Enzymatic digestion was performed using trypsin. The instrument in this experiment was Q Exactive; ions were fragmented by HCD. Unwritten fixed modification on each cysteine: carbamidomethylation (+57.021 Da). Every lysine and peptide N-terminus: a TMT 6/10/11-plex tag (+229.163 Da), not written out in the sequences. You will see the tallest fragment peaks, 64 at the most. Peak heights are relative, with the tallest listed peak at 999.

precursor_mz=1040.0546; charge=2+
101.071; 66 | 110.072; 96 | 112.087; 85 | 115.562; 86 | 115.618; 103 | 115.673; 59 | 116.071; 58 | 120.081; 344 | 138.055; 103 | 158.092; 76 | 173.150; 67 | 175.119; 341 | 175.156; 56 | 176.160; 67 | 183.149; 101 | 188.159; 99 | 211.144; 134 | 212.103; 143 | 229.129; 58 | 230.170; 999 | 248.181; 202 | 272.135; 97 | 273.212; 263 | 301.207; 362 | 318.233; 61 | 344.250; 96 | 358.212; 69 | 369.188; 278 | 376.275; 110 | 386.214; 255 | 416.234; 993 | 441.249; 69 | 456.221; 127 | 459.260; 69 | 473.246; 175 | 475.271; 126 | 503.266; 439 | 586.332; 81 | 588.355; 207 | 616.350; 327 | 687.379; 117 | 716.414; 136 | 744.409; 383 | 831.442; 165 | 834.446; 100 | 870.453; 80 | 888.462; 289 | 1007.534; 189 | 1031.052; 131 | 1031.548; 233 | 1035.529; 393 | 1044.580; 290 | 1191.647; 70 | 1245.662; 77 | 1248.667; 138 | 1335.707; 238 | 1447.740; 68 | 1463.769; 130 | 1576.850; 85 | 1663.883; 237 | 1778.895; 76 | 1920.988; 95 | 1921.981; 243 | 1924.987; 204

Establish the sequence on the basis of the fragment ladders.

With a charge of 2+, the precursor at m/z 1040.0546 amounts to 2078.095 Da as a neutral molecule.

y series | from C-terminus | start H2O + H+ (19.018):
y1 175.119: +156.101 = R
y3 386.214: +211.095 = maybe N + P; order not shown
y4 473.246: +87.032 = S
y5 586.332: +113.086 = L/I
y6 687.379: +101.047 = T
y7 834.446: +147.067 = F
y9 1044.580: +210.134 = maybe L/I + P; order not shown
y10 1191.647: +147.067 = F
y11 1248.667: +57.020 = G
y12 1335.707: +87.040 = S
y13 1463.769: +128.062 = Q
y14 1576.850: +113.081 = L/I
y15 1663.883: +87.033 = S
y16 1778.895: +115.012 = D
Remainder from the last y ion to MH+: 300.21 = A with the terminal +229.16

b ladder (N-terminus first), start = proton (1.007):
b1 301.207: +300.200 = A with the terminal +229.16
b2 416.234: +115.027 = D
b3 503.266: +87.032 = S
b4 616.350: +113.084 = L/I
b5 744.409: +128.059 = Q
b6 831.442: +87.033 = S
b7 888.462: +57.020 = G
b8 1035.529: +147.067 = F
b10 1245.662: +210.133 = maybe L/I + P; order not shown

What the steps support is ADSLQSGF<gap 210.133>FTLS<gap 211.095>R; they leave the rest open. L is written for L/I.

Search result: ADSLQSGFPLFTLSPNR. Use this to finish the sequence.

Gap 210.133 -> PL (210.137)
Gap 211.095 -> PN (211.096)
The peptide's calculated mass is 2078.100 Da.

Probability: 0.99
Fragment assignments: Imm-Q 101.071, Imm-R-NH3 112.087, Imm-F 120.081, y1-NH3 158.092, y1 175.119, int. PL-CO 183.149, int. PL 211.144, int. PN 212.103, intact tag 230.170, y2-NH3 272.135, a1 273.212, b1 301.207, int. FPL 358.212, y3-NH3 369.188, y3 386.214, b2 416.234, y4-NH3 456.221, int. PLFT 459.260, y4 473.246, a3 475.271, b3 503.266, y5 586.332, a4 588.355, b4 616.350, y6 687.379, a5 716.414, b5 744.409, b6 831.442, y7 834.446, b7-H2O 870.453, b7 888.462, a8 1007.534, p-H2O++ 1031.052, p-NH3++ 1031.548, b8 1035.529, y9 1044.580, y10 1191.647, b10 1245.662, y11 1248.667, y12 1335.707, y13 1463.769, y14 1576.850, y15 1663.883, y16 1778.895